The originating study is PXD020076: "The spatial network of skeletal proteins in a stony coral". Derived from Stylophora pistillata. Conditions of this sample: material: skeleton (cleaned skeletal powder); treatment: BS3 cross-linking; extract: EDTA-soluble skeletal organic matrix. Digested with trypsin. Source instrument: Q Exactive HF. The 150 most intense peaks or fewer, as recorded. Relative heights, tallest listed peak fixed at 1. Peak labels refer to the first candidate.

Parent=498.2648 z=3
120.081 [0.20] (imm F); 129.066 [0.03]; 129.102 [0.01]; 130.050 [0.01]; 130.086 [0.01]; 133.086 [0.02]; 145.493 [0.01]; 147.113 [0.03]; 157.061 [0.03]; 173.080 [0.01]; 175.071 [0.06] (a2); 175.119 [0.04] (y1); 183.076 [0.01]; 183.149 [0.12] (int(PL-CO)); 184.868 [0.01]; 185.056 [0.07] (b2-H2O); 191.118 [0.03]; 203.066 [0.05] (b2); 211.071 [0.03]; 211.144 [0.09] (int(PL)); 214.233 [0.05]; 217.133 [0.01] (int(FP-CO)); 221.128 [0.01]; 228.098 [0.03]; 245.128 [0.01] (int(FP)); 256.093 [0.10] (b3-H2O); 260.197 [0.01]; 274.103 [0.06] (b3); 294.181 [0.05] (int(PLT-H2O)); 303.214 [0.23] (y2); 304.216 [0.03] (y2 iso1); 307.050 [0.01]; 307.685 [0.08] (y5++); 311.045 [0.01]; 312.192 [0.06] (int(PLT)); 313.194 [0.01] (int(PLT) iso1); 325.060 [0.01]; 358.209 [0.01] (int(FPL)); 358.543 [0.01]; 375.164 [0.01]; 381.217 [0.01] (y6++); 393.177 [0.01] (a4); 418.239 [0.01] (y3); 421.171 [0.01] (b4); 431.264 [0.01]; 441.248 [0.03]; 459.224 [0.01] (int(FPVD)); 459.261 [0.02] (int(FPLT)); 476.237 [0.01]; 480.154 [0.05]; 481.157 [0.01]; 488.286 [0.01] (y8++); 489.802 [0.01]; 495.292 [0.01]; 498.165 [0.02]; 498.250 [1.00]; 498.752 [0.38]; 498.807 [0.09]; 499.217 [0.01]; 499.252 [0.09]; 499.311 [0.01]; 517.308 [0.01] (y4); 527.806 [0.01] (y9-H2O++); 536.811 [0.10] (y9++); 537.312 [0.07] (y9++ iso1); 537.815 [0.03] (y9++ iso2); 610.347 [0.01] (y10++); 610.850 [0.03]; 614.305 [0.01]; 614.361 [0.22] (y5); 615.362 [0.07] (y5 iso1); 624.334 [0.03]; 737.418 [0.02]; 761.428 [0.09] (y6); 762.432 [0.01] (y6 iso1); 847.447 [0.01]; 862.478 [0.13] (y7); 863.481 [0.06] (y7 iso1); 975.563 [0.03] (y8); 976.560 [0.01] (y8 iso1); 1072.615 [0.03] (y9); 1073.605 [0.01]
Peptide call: N[+0.9840]SAFPLTFPVDKR (0.98)
PTMs: deamidation on N1 | Theoretical neutral mass: 1491.7722 Da | Mass error: +0.3 ppm | Share of listed intensity explained: 50% | Bond coverage: 11 of 12 | From protein: Transmembrane protease serine 9 (TMPRSS9, A0A2B4SA38) | Protein positions: 517-529 | Order not shown by the fragments: N1-S2